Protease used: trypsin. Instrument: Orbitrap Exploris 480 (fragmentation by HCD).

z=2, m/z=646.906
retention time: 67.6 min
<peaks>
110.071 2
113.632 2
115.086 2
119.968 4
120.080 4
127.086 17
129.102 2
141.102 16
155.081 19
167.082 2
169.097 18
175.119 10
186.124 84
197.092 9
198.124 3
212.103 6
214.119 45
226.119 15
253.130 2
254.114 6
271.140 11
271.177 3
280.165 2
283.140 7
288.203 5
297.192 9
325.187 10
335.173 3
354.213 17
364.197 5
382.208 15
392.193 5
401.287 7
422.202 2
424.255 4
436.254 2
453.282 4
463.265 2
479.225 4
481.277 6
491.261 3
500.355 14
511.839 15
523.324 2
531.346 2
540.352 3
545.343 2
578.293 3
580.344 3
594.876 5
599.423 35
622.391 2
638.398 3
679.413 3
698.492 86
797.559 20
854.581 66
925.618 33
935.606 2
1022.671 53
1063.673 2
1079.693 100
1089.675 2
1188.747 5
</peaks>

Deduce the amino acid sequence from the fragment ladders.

The precursor ion at m/z 646.906 carries charge 2+, so its neutral mass is 1291.797 Da.

y fragments, read from the C-terminus, starting with one water and one proton (19.018):
y1 175.119: +156.101 = R
y2 288.203: +113.084 = L/I
y3 401.287: +113.084 = L/I
y4 500.355: +99.068 = V
y5 599.423: +99.068 = V
y6 698.492: +99.069 = V
y7 797.559: +99.067 = V
y8 854.581: +57.022 = G
y9 925.618: +71.037 = A
y10 1022.671: +97.053 = P
y11 1079.693: +57.022 = G
Delta (MH+ - last y): 213.11 = a gap that could be G + R, or N + V

From the N-terminus, the b series, with one proton (1.007) as its origin:
b2 214.119: +213.112 = a gap that could be G + R, or N + V
b3 271.140: +57.021 = G

What the steps support is [213.112]GPAGVVVVLLR; they leave the rest open. Leu and Ile weigh the same, so both are written L.

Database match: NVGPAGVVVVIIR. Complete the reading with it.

213.112 = NV (calculated 213.111)
Its calculated mass is 1291.798 Da, and the precursor gives 1291.797.

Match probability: 0.99
Matched peaks: y11 (1079.693), y6 (698.492), a2 (186.124), y8 (854.581), y10 (1022.671), b2 (214.119), y5 (599.423), y9 (925.618), y7 (797.559), internal GP (155.081), internal PA (169.097), internal GP-CO (127.086), internal PA-CO (141.102), internal GPA (226.119), y10 2+ (511.839), y4 (500.355), b3 (271.140), y1 (175.119), internal VGPA (325.187), b2-NH3 (197.092), y3 (401.287), internal GPAG (283.140), b3-NH3 (254.114), y2 (288.203), b6-NH3 (479.225), internal PAGVV (424.255), b7-NH3 (578.293), y11 2+ (540.352), prec-NH3 2+ (638.398), y2-NH3 (271.177), b5-NH3 (422.202), internal PAGVVV (523.324), b3-H2O (253.130)